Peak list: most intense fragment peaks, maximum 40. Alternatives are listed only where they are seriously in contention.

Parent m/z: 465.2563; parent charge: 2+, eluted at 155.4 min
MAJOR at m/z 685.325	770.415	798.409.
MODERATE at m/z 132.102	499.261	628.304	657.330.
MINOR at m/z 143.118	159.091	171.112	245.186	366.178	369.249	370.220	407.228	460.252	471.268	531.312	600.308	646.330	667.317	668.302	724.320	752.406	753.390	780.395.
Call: RAAAEEGLL
Match confidence: secure
Other candidates: none
PTMs: none; Formula: C39H68N12O14; Intensity explained: 95%; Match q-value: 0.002; Precursor neutral mass: 928.498 Da; Termini: one end was not made by the enzyme
Assignments: 132.102 (y1); 245.186 (y2); 370.220 (b4); 499.261 (b5); 628.304 (b6); 685.325 (b7); 798.409 (b8); 667.317 (b7-H2O); 668.302 (b7-NH3); 780.395 (b8-H2O); 471.268 (a5); 600.308 (a6); 657.330 (a7); 770.415 (a8); 143.118 (internal GL-CO); 171.112 (internal GL)

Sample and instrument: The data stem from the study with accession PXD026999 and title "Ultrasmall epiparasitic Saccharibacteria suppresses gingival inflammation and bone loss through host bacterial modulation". The sample was obtained from Schaalia odontolytica. Digestion of the proteins employed trypsin. Instrument | Orbitrap Fusion.